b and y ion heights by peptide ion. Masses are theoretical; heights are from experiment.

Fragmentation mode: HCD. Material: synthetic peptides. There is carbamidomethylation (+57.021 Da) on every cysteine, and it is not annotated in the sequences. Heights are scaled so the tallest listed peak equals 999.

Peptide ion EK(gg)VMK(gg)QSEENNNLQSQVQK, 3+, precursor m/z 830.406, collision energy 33
147.113	350	y(1)
275.171	480	y(2)
372.188	490	b(2)
374.240	440	y(3)
471.256	370	b(3)
502.298	180	y(4)
589.330	999	y(5)
717.389	809	y(6)
944.516	440	y(8)
972.493	100	b(6)
1058.559	320	y(9)
1172.602	280	y(10)
1301.644	210	y(11)
1430.687	110	y(12)
1517.719	140	y(13)

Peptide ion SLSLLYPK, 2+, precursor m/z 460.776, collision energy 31
147.113	70	y(1)
201.123	490	b(2)
244.166	819	y(2)
288.155	70	b(3)
401.239	10	b(4)
407.229	260	y(3)
520.313	180	y(4)
633.397	110	y(5)
677.387	20	b(6)
720.429	999	y(6)
833.513	10	y(7)

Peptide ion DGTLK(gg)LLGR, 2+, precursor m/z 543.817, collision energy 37
173.056	70	b(2)
175.119	130	y(1)
232.140	569	y(2)
274.103	320	b(3)
345.224	470	y(3)
350.727	40	y(5)^2
387.187	20	b(4)
407.269	120	y(6)^2
457.793	20	y(7)^2
458.309	969	y(4)
629.325	30	b(5)
700.446	999	y(5)
742.409	30	b(6)
813.531	470	y(6)
914.578	90	y(7)